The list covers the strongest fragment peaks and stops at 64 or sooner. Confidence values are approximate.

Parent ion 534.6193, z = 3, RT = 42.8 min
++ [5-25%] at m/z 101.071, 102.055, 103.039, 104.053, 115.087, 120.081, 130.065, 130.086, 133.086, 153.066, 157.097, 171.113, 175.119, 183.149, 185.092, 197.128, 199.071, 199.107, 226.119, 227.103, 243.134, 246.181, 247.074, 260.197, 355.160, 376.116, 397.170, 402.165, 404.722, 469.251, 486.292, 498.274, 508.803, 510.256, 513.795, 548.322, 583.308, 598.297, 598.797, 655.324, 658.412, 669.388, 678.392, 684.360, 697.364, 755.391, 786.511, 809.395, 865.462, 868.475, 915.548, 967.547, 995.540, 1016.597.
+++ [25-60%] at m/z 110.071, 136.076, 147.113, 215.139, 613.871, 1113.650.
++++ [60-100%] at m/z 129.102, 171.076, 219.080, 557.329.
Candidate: DMELPTEKEVALVK, 0.99
Formula: C70H120N16O24S
Calculated monoisotopic mass: 1600.8382 Da
Precursor error: -1.3 ppm
Bond coverage: 9 of 13
Species: Homo sapiens
Neutral mass: 1600.836 Da
Peak labels:
Imm-E 102.055
Imm-M 104.053
y1-H2O 129.102
y1-NH3 130.086
y1 147.113
a2 219.080
y2 246.181
b2 247.074
b3 376.116
y9^2+ 508.803
y10-H2O^2+ 548.322
y10^2+ 557.329
y11^2+ 613.871
y6 658.412
y12-H2O^2+ 669.388
y12^2+ 678.392
int(PTEKEV) 684.360
y7 786.511
y8 915.548
y9 1016.597
y10 1113.650

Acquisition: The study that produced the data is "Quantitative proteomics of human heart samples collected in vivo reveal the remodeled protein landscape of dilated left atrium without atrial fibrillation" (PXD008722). The analysed material came from Homo sapiens. Sample details: material: right atrium biopsy; clinical group: mitral valve regurgitation; fraction: 2. Proteins were digested with trypsin. MS instrument: Q Exactive | fragmentation: HCD.